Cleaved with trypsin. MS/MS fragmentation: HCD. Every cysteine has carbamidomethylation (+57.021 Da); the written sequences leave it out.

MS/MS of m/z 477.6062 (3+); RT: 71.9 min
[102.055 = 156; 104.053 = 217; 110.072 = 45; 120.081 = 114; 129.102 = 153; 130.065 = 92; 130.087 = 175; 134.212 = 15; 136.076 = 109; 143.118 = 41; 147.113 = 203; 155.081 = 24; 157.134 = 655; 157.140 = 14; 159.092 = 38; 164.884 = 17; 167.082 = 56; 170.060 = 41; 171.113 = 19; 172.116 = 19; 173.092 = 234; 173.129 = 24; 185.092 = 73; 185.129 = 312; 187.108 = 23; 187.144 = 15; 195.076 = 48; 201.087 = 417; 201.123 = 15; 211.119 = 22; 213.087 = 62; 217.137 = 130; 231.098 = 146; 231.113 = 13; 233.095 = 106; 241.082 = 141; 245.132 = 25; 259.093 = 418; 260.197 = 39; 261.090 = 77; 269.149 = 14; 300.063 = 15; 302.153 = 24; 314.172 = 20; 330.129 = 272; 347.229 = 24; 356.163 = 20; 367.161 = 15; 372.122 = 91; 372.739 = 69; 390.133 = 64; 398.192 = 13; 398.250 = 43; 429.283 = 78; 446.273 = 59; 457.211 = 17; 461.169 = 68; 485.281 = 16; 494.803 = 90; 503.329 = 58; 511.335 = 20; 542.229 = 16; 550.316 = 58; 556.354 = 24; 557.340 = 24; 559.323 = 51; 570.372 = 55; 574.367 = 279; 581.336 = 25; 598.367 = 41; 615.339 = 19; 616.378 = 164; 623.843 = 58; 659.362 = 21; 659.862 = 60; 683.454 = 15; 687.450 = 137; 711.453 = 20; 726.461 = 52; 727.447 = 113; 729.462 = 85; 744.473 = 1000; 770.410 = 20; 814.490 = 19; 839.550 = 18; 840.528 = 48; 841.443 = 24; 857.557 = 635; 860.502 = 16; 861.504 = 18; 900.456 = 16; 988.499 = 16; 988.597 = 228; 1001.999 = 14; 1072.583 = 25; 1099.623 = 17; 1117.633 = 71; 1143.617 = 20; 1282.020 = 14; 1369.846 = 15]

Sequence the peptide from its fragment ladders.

Taking the precursor at m/z 477.6062 with its charge of 3+, we get a neutral mass of 1429.797 Da.

y series, C-terminal residue first, counted from water plus a proton (19.018):
y1 147.113: +128.095 = K
y2 260.197: +113.084 = L/I
y3 347.229: +87.032 = S
y4 503.329: +156.100 = R
y5 574.367: +71.038 = A
y6 687.450: +113.083 = L/I
y7 744.473: +57.023 = G
y8 857.557: +113.084 = L/I
y9 988.597: +131.040 = M
y10 1117.633: +129.036 = E
Gap from the last y ion to MH+: 313.17 = a stretch that the mass alone does not identify

The b series goes from the N-terminus, and its starting value is a proton (1.007):
b2 185.129: +184.122 = maybe A + L/I; order not shown
b3 314.172: +129.043 = E

Result: [184.122 Da]EEMLGLARSLK, incomplete where a mass is shown. Each L may be isoleucine.

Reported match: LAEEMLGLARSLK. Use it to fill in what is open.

184.122 = LA (calculated 184.121)
The whole peptide comes to 1429.796 Da, against 1429.797 measured.

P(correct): 0.99
Identified fragments:
102.055: Imm-E
104.053: Imm-M
129.102: y1-H2O
130.087: y1-NH3
143.118: internal LG-CO
147.113: y1
157.134: a2
171.113: internal LG
173.092: internal AE-CO
173.129: internal SL-CO
185.129: b2
201.087: internal AE
201.123: internal SL
217.137: internal ML-CO
231.098: internal EE-CO
233.095: internal EM-CO
241.082: internal EE-H2O
245.132: internal ML
259.093: internal EE
260.197: y2
261.090: internal EM
302.153: internal MLG
314.172: b3
330.129: internal AEE
347.229: y3
372.122: internal EEM-H2O
372.739: y7++
390.133: internal EEM
398.250: internal GLAR
429.283: y8++
461.169: internal AEEM
494.803: y9++
503.329: y4
550.316: y10-H2O++
556.354: y5-H2O
557.340: y5-NH3
559.323: y10++
574.367: y5
623.843: y11++
659.362: y12++
687.450: y6
726.461: y7-H2O
727.447: y7-NH3
744.473: y7
839.550: y8-H2O
840.528: y8-NH3
857.557: y8
988.597: y9
1099.623: y10-H2O
1117.633: y10